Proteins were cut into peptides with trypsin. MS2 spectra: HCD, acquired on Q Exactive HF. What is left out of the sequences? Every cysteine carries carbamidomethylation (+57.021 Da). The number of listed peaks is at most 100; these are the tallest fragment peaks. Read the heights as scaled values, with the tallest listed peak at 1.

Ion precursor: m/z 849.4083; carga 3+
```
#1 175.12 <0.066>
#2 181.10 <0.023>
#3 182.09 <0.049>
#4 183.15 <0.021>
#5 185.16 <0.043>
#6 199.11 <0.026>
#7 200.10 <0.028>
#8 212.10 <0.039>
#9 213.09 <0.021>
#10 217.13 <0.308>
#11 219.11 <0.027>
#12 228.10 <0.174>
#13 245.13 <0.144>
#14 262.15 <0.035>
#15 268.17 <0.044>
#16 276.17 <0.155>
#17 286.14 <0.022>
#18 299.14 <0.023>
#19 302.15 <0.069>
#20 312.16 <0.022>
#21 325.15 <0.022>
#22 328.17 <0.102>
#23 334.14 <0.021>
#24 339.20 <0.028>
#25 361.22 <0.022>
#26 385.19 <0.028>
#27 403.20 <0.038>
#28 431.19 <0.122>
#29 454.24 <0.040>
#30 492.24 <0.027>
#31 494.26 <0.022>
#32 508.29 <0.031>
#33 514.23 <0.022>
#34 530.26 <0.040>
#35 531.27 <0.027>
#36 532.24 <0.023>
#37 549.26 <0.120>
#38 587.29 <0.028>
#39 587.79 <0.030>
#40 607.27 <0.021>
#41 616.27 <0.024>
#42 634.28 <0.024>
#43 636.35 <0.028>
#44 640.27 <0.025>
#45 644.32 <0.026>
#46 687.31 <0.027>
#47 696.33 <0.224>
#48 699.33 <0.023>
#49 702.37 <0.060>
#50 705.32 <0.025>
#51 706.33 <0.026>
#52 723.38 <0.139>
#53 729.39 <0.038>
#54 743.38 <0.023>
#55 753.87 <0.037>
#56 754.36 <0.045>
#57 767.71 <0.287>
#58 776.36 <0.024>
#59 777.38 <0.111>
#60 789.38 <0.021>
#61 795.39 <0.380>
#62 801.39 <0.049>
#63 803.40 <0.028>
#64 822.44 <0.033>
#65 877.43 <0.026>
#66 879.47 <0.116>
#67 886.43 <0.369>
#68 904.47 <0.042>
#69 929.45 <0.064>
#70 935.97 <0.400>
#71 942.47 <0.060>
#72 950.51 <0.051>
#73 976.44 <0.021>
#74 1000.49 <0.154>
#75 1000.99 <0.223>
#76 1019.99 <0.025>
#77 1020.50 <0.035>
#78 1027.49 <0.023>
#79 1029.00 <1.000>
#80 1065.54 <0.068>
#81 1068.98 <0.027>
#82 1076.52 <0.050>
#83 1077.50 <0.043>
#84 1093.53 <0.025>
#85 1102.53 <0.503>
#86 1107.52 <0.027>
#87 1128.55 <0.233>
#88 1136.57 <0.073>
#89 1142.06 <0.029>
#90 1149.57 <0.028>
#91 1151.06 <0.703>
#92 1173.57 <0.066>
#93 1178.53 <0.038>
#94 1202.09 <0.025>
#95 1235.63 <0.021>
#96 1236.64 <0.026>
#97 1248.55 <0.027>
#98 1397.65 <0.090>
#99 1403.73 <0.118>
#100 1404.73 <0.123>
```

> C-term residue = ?
Arginine, i.e. R.

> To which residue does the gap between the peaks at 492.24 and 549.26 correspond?
Here the gap is 57.02, a match for glycine (G) with its residue mass of 57.02.

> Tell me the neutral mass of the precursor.
In daltons, 2545.203, from (m/z − 1.00728) × 3.

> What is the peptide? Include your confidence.
GSTPFGEVAFRPGDWFVFGSETR - confident

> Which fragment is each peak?
1029.00 y(18)++, 1151.06 y(20)++, 1102.53 y(19)++, 935.97 y(16)++, 886.43 y(15)++, 217.13 internal PF-CO, 767.71 y(20)+++, 1128.55 y(9), 696.33 y(6), 1000.99 y(17)++ iso1, 228.10 b(3)-H2O, 276.17 y(2), 1000.49 y(17)++, 245.13 internal PF, 431.19 internal PFGE, 549.26 y(5), 777.38 y(13)++, 1397.65 y(12), 302.15 internal PFG, 175.12 y(1), 942.47 y(8), 801.39 y(21)+++, 530.26 internal PFGEV, 403.20 internal TPFG, 1020.50 y(18)-H2O++ iso1, 1142.06 y(20)-H2O++, 1149.57 b(11), 492.24 y(4), 219.11 internal AF, 199.11 internal TP, 877.43 y(15)-H2O++, 1019.99 y(18)-H2O++, 1093.53 y(19)-H2O++, 532.24 y(5)-NH3, 699.33 y(12)++, 181.10 internal TP-H2O, 325.15 b(4)-H2O, 286.14 internal STP, 334.14 internal FGE